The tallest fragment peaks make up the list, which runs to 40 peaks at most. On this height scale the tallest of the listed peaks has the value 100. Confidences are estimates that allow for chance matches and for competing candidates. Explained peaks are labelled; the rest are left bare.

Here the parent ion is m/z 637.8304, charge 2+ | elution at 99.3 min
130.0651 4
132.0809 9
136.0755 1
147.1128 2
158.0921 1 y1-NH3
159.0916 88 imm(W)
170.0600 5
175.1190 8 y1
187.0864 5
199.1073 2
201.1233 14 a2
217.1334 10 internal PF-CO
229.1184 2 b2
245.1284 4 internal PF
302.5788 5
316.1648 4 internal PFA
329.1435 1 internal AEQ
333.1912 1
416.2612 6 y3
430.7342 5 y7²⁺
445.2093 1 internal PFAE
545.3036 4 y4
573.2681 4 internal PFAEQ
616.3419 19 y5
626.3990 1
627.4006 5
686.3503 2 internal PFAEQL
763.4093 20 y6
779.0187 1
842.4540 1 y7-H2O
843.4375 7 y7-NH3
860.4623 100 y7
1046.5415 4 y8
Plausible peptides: {"DLWPFAEQLR": 0.99}
PTMs: none
Matched intensity: 88%
Bonds covered: 7 of 9
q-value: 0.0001
Source protein: phosphoenolpyruvate carboxylase (KK1_014855, A0A151SX88)
Species: Cajanus cajan

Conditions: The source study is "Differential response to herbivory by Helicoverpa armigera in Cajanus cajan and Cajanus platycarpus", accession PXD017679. Species of origin: Cajanus cajan. Conditions of this sample: material: leaf. The protein sample was treated with trypsin for digestion. For these measurements the instrument was Q Exactive HF.